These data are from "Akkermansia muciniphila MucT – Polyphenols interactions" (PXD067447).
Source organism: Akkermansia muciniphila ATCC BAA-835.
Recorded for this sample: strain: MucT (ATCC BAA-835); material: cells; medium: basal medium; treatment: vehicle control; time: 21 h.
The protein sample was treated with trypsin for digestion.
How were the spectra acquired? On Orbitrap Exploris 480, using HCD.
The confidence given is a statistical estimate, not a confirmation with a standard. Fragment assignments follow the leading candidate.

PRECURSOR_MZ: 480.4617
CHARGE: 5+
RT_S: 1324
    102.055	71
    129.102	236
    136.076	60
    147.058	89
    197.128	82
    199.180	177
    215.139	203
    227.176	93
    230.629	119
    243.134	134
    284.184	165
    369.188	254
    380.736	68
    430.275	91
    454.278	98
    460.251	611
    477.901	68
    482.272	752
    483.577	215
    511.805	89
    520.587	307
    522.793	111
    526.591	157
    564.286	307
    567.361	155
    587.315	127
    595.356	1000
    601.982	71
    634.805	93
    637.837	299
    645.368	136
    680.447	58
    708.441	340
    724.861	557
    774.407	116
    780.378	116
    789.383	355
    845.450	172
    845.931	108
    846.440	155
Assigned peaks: 460.251 y(4), 230.629 y(4)^2+, 645.368 y(6), 774.407 y(7), 845.450 y(8), 522.793 y(10)^2+, 587.315 y(11)^2+, 637.837 y(12)^2+, 724.861 y(13)^2+, 483.577 y(13)^3+, 789.383 y(14)^2+, 526.591 y(14)^3+, 845.931 y(15)^2+, 564.286 y(15)^3+, 601.982 y(16)^3+, 369.188 b(3), 482.272 b(4), 595.356 b(5), 708.441 b(6), 780.378 y(14)-H2O^2+, 454.278 a(4), 567.361 a(5), 680.447 a(6), 199.180 internal II-CO, 215.139 internal LE-CO, 227.176 internal II, 243.134 internal LE, 102.055 imm(E), 846.440 y(15)^2+ 13C
Candidate peptides:
  PRDIIILEC(pam)TEAKAEGKPTSR 90%
Calculated monoisotopic mass: 2397.2686 Da; Precursor mass error: +1.5 ppm; Intensity explained: 84%; Bond coverage: 13 of 20; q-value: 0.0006; Protein match: Large ribosomal subunit protein bL33 (rpmG, B2ULP6)